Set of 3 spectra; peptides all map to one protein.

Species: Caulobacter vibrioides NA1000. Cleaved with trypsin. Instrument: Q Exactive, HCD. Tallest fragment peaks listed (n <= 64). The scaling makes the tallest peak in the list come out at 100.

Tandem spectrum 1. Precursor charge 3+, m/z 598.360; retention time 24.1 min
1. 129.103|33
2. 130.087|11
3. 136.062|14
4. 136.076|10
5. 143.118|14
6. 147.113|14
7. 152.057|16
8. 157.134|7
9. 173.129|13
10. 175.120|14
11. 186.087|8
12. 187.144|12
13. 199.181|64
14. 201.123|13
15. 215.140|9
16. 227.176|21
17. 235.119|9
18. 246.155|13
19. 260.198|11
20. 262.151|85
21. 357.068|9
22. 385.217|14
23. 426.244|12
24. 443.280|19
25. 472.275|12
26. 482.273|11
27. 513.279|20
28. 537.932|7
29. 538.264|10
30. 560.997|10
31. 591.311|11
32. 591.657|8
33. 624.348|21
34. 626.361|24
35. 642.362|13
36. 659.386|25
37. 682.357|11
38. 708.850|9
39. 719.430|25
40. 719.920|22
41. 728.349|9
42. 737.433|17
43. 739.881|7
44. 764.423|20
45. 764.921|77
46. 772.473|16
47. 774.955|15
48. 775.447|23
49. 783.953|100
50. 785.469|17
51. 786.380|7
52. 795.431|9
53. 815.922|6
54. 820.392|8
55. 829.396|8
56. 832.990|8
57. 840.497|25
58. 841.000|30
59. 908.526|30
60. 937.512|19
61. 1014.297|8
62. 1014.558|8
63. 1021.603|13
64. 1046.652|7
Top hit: LIELRAPDIIIRNEK
Certainty: 99%
Matched peaks: y(1) (147.11), y(5) (659.39), y(6) (772.47), y(7)²⁺ (443.28), y(12)²⁺ (719.43), y(13)²⁺ (783.95), y(14)²⁺ (840.50), b(2) (227.18), b(8) (908.53), b(9) (1021.60), y(1)-H2O (129.10), y(1)-NH3 (130.09), y(5)-NH3 (642.36), y(13)-H2O²⁺ (774.96), y(13)-NH3²⁺ (775.45), a(2) (199.18), internal IRNE (513.28), y(14)²⁺ isotope (841.00)

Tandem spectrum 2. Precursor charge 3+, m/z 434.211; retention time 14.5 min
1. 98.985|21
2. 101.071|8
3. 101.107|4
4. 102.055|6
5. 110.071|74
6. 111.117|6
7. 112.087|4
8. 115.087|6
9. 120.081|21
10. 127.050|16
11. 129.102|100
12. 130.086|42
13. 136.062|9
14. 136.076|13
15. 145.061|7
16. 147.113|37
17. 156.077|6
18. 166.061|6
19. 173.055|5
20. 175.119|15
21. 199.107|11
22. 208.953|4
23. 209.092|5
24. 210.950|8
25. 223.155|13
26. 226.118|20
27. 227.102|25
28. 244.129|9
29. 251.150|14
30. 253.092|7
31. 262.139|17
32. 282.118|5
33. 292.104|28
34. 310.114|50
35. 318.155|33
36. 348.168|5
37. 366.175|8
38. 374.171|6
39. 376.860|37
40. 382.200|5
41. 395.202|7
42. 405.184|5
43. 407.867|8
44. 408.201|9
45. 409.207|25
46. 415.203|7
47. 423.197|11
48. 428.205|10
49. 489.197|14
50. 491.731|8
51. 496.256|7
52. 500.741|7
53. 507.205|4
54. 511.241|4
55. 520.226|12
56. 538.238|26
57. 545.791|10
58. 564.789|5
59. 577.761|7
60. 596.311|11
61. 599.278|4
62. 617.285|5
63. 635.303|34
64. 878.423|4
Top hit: GDHLDKPEFDK
Certainty: 99%
Matched peaks: y(1) (147.11), y(2) (262.14), y(3) (409.21), y(5) (635.30), y(5)²⁺ (318.16), y(6)²⁺ (382.20), y(7) (878.42), y(8)²⁺ (496.26), y(9)²⁺ (564.79), y(9)³⁺ (376.86), y(10)³⁺ (415.20), b(2) (173.06), b(3) (310.11), b(4) (423.20), b(10)²⁺ (577.76), y(1)-H2O (129.10), y(1)-NH3 (130.09), y(2)-H2O (244.13), b(3)-H2O (292.10), b(4)-H2O (405.18), b(9)-H2O²⁺ (511.24), a(2) (145.06), a(3) (282.12), a(4) (395.20), precursor-H2O³⁺ (428.21), internal PE-CO (199.11), internal PE-H2O (209.09), internal HL-CO (223.16), internal PE (227.10), internal HL (251.15), internal DH (253.09), internal DHL (366.18), internal PEF (374.17), internal PEFD (489.20), imm. K (101.11), imm. E (102.06), imm. H (110.07), imm. F (120.08)

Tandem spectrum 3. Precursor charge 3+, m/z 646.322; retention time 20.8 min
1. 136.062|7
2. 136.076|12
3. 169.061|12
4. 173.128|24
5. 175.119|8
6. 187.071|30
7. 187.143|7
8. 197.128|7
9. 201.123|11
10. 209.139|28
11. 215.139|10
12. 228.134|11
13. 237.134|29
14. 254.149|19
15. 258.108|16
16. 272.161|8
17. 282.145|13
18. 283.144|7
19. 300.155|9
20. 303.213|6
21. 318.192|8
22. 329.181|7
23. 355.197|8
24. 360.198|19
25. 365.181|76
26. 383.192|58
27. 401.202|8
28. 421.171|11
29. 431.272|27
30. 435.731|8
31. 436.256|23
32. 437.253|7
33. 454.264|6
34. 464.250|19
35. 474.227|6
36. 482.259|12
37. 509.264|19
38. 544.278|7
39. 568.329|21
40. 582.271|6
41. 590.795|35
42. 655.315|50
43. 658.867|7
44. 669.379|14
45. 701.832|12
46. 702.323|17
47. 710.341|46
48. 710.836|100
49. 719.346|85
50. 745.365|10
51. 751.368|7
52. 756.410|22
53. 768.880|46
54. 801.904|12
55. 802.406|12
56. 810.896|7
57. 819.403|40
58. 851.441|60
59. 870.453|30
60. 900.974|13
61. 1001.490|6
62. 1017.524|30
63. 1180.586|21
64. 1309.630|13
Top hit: EGLTVQEYFNSTHGARK
Certainty: 99%
Matched peaks: y(2) (303.21), y(4) (431.27), y(5) (568.33), y(6) (669.38), y(7) (756.41), y(8) (870.45), y(8)²⁺ (435.73), y(9) (1017.52), y(9)²⁺ (509.26), y(10) (1180.59), y(10)²⁺ (590.80), y(11) (1309.63), y(11)²⁺ (655.32), y(12)²⁺ (719.35), y(13)²⁺ (768.88), y(14)²⁺ (819.40), b(2) (187.07), b(3) (300.16), b(4) (401.20), y(12)-H2O²⁺ (710.34), y(12)-NH3²⁺ (710.84), y(14)-NH3²⁺ (810.90), b(2)-H2O (169.06), b(3)-H2O (282.15), b(4)-H2O (383.19), b(5)-H2O (482.26), a(3) (272.16), internal TV-CO (173.13), internal LT-CO (187.14), internal LT-H2O (197.13), internal TV (201.12), internal LT (215.14), internal VQ (228.13), internal QE (258.11), internal TVQ (329.18), internal QEY (421.17), imm. Y (136.08)

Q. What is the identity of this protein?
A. DNA-directed RNA polymerase subunit beta' (rpoC, Q9AAU1).

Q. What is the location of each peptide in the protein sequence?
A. LIELRAPDIIIRNEK (284-298), EGLTVQEYFNSTHGARK (761-777), GDHLDKPEFDK (1273-1283).

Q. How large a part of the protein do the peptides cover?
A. Coverage: 43 of 1396 residues, 3%.